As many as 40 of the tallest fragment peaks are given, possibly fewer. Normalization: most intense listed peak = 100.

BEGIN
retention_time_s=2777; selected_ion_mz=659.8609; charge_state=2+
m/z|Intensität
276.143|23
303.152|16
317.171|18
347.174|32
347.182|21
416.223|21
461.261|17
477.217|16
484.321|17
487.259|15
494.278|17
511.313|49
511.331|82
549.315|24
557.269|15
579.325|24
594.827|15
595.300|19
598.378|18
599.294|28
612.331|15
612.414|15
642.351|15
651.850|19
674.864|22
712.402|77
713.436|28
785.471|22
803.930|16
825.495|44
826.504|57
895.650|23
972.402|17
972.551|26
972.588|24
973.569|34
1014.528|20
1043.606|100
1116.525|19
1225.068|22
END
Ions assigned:
y5	511.331
y7 +NS	712.402
y8 +L	825.495
y9 +F	972.551
y10 +A	1043.606
b3 +FQA	347.174
b4-NH3	477.217
Ranked matches: {"FQAFLNSPIGPK": 0.90}
Modified residues: none
Molecular formula: C63H95N15O16
Theoretical neutral mass: 1317.7081 Da
Precursor error: -0.7 ppm
Intensity explained: 34%
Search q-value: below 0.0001
Protein match: Mitochondrial pyruvate carrier 1 (MPC1, Q949R9)
Position in protein: 6-17
Taxon: Arabidopsis thaliana
Order not shown by the fragments: F1-Q2, N6-S7, P8-K12

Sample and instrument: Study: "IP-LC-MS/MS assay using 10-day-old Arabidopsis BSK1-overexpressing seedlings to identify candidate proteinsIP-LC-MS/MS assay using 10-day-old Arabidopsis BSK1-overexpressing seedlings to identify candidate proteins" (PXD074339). The sample comes from Arabidopsis thaliana. Experimental condition: material: seedlings; time: 10 days; extract: anti-GFP immunoprecipitation. The sample was digested using trypsin. Setup: timsTOF Pro, CID.